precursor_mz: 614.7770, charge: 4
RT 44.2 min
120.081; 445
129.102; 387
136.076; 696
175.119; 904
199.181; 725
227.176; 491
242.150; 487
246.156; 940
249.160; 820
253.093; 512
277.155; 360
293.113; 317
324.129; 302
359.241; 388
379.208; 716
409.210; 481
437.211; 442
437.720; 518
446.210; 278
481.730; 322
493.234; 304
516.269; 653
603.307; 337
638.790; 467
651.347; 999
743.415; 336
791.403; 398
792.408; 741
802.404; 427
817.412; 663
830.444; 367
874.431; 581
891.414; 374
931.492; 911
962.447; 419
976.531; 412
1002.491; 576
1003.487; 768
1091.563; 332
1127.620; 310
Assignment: TGRPM(ox)FGAGAM(ox)AGTDEGPGFHGFR
How sure: 0.90
Formula: C105H154N32O33S2; Precursor error: -0.3 ppm; Backbone bonds with an ion: 8 of 23; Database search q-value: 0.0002; Protein's organism: Mycobacterium tuberculosis; Order taken from the database: T1-G9, M11-A12, G13-E16, P18-F20, G22-F23
Peak identities:
120.081  imm(F)
175.119  y1
379.208  y3
409.210  y7++
437.211  b9-H2O++
437.720  y8++
446.210  b9++
481.730  b10++
493.234  y9-H2O++
516.269  y4
638.790  y12++
817.412  y7
874.431  y8
891.414  b9
962.447  b10
Probable second peptide in the scan: AAVLASGM(ox)PVTSGGVQLNR, charge 3, m/z 615.33; its peaks: b3 242.150, y7 743.415, y8 830.444, y9 931.492, y11 1127.620

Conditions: The sample comes from Mycobacterium tuberculosis TBR27. The sample: material: inner membrane domain fraction; medium: Middlebrook 7H9 with OADC. The peptides come from proteins digested with trypsin. Mass spectrometer: Q Exactive.